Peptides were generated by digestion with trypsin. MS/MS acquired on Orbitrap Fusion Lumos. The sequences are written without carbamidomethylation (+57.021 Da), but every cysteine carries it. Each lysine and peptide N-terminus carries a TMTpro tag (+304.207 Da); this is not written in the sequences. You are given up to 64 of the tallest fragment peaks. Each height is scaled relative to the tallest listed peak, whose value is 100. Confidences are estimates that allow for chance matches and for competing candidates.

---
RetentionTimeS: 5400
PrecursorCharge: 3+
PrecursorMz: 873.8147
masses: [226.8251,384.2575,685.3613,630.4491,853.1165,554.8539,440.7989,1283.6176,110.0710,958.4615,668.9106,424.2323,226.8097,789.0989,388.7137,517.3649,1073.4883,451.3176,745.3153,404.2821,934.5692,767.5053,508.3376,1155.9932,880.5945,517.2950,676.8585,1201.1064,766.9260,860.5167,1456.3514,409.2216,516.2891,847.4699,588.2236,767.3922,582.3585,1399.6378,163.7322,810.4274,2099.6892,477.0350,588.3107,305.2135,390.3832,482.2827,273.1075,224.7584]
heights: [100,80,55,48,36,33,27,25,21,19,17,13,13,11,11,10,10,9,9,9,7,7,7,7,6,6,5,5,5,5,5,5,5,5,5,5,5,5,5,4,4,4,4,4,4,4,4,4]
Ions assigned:
mz,ion
588.3107,y5
685.3613,y6
958.4615,y9
1073.4883,y10
1283.6176,y12
404.2821,b1
517.3649,b2
630.4491,b3
767.5053,b4
384.2575,b4²⁺
880.5945,b5
440.7989,b5²⁺
554.8539,b7²⁺
668.9106,b9²⁺
110.0710,imm(H)
305.2135,intact tag
Rank 1: VLLHLIDIDPIDGTDPVENAR (prob. 99%)
PTMs: only the fixed ones
Cleavages seen: 11 of 20
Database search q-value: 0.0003
Residues whose order the peaks leave open: I6-D7, I8-D9, P10-I11, G13-D15, V17-R21